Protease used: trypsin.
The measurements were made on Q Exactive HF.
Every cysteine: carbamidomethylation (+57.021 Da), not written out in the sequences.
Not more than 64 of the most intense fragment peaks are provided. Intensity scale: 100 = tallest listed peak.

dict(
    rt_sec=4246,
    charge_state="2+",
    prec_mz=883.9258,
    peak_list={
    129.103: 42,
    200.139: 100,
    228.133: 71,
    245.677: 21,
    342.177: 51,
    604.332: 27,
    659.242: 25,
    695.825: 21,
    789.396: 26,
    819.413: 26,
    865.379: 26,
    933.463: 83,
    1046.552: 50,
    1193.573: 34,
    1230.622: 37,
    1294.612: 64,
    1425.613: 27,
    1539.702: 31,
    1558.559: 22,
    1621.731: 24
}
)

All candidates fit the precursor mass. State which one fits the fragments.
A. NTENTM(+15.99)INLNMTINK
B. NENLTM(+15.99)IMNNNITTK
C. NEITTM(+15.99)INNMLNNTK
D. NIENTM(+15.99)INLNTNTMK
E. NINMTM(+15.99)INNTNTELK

Answer E: NINMTM(+15.99)INNTNTELK. Ion matches (b and y): 0 for A, 0 for B, 0 for C, 2 for D and 9 for E.

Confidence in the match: 0.99
What each peak is:
604.332  y5
819.413  y7
933.463  y8
1046.552  y9
1193.573  y10
1294.612  y11
1539.702  y13
228.133  b2
342.177  b3
129.103  y1-H2O
1230.622  y11-CH4SO
200.139  a2